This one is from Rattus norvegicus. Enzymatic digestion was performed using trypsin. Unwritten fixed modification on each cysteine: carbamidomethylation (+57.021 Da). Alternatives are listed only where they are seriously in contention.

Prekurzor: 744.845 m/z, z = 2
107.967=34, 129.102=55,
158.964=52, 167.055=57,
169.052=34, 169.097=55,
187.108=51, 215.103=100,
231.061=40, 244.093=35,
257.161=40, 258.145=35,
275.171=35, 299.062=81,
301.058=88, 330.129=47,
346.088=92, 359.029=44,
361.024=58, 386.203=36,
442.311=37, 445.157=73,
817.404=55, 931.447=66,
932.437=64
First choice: VDDDINGLNEEQK
Confidence: 99%
Other possibilities: n/a
Formula: C60H97N17O27; Explained intensity: 50%; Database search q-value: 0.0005; Source protein: Isovaleryl-CoA dehydrogenase, mitochondrial (Ivd, P12007); Location: 36-48; Species: Rattus norvegicus; Precursor neutral mass: 1487.675 Da; Residues whose order the peaks leave open: V1-D2, G7-E11, Q12-K13
Annotation: 129.10 is y1-H2O, 187.11 is a2, 215.10 is b2, 257.16 is y2-H2O, 258.15 is y2-NH3, 275.17 is y2, 330.13 is b3, 346.09 is int DDD, 386.20 is y3-H2O, 445.16 is b4, 817.40 is y7, 931.45 is y8